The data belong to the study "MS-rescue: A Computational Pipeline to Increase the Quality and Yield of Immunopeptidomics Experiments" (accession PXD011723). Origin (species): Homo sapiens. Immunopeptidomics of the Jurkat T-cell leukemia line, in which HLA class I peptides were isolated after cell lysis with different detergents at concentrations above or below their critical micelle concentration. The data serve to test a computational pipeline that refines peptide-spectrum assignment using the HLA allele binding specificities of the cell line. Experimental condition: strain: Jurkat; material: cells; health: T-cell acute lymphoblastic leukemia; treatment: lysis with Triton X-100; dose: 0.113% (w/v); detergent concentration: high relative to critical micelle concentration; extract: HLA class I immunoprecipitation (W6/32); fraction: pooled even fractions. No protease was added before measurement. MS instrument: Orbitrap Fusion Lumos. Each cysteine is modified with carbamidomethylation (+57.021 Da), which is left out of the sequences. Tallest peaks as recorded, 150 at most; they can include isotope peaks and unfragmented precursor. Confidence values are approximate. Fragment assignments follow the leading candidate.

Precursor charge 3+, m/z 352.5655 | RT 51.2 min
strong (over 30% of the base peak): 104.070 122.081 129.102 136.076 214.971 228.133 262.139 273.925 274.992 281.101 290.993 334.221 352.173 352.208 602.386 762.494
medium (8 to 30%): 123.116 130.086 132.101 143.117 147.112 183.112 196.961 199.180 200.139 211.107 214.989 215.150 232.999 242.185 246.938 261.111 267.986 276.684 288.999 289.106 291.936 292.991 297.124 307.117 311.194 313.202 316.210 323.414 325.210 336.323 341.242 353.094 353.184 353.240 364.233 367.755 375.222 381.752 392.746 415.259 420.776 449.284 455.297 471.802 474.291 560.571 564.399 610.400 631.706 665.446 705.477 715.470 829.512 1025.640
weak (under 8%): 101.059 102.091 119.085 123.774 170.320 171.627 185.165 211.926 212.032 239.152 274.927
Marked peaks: y1-H2O = 129.102, y1-NH3 = 130.086, y1 = 147.112, a2 = 199.180, y2 = 262.139, y3 = 375.222, y7++ = 415.259, y8++ = 471.802, y4 = 474.291, y5 = 602.386, y6 = 715.470, y7 = 829.512
Shortlist:
1. ILNLKVIDK [confident, 99%]
Theoretical neutral mass: 1054.6750 Da; Precursor error: -0.3 ppm; Intensity explained: 18%; Protein: Chromobox protein homolog 6 (CBX6, O95503); Stretches of unproven order: none